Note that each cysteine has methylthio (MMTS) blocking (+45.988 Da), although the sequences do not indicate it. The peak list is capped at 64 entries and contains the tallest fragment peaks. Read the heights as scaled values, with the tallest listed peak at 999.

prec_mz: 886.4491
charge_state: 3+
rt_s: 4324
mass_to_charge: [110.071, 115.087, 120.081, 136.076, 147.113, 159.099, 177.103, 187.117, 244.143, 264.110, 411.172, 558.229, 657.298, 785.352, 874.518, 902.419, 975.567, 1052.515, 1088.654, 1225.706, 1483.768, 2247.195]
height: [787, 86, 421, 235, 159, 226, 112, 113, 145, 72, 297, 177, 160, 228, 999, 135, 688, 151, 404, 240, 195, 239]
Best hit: GSHEFVQEIEFEHLTPGSVIVFR
How sure: fairly high
Chemical formula: C122H181N31O36; Monoisotopic mass: 2656.3286 Da; Precursor mass error: -1.2 ppm; Matched intensity: 70%; Cleavages seen: 8 of 22; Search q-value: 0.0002; Observed mass: 2656.325 Da; Order taken from the database: G1-E4, E8-E12, P16-R23
Ion assignments: y8 = 874.518; imm H = 110.071; y9 = 975.567; imm F = 120.081; y10 = 1088.654; y11 = 1225.706; y19 = 2247.195; b7 = 785.352; b5 = 558.229; b6 = 657.298; b3-H2O = 264.110

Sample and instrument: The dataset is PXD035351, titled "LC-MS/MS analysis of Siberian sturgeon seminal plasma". Source species: Acipenser baerii. Sample conditions: material: seminal plasma; treatment: LH-RH injection. Peptides were generated by digestion with trypsin. Data acquired on Orbitrap Exploris 480.